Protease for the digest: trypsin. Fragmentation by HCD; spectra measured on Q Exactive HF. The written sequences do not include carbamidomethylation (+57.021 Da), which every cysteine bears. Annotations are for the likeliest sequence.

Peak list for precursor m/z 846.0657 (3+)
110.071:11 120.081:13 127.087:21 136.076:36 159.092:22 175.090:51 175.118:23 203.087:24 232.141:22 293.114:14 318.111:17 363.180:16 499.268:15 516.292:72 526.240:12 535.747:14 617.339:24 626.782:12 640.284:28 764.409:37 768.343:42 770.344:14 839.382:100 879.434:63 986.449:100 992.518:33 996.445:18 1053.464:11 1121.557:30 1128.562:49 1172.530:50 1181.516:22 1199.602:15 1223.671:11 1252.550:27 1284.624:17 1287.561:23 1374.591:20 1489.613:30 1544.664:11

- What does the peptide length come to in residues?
  22 residues in total.

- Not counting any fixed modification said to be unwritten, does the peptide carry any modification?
  Modifications to report: none.

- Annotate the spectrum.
  immonium H = 110.07; immonium F = 120.08; immonium Y = 136.08; y1 = 175.12; internal YE = 293.11; y4-NH3 = 499.27; y4 = 516.29; y5 = 617.34; b12^2+ = 626.78; y6 = 764.41; b7 = 770.34; y7 = 879.43; y8 = 992.52; b9 = 996.45; b10 = 1053.46; y9 = 1121.56; b21-H2O^2+ = 1172.53; b11 = 1181.52; b12 = 1252.55; y10 = 1284.62; b14 = 1544.66

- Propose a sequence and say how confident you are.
  1. VTYHPDGPEGQAYEIDFTPPFR, probability 0.99
Looks chimeric with: AMDSDWFAQNYMGR/2 at m/z 846.35, with y2 = 232.14; b3 = 318.11; y3 = 363.18; y4 = 526.24; y5 = 640.28; y6 = 768.34; y7 = 839.38; y8 = 986.45; y10 = 1287.56; y11 = 1374.59; y12 = 1489.61